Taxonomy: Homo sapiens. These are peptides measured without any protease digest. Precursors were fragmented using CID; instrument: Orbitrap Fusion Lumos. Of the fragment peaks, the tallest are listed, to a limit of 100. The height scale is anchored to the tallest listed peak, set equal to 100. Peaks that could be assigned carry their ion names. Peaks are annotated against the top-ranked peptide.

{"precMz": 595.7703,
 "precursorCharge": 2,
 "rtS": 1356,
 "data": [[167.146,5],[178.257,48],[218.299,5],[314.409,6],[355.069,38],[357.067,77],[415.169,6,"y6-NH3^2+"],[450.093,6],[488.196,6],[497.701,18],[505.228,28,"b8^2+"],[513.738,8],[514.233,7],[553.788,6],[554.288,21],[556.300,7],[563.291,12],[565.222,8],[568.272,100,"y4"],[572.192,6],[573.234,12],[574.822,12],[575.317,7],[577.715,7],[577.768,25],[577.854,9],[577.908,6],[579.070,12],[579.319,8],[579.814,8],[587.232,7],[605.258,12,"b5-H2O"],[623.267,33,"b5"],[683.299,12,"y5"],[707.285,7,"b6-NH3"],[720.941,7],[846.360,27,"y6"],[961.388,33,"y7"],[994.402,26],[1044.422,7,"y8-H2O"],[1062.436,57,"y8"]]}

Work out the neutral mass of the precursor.
That works out to 1189.526 Da: (m/z − 1.00728) × 2.

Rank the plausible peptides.
KTDYDTREY (0.99)

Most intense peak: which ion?
m/z 568.272 is y4: the last 4 residues (TREY), charge 1+.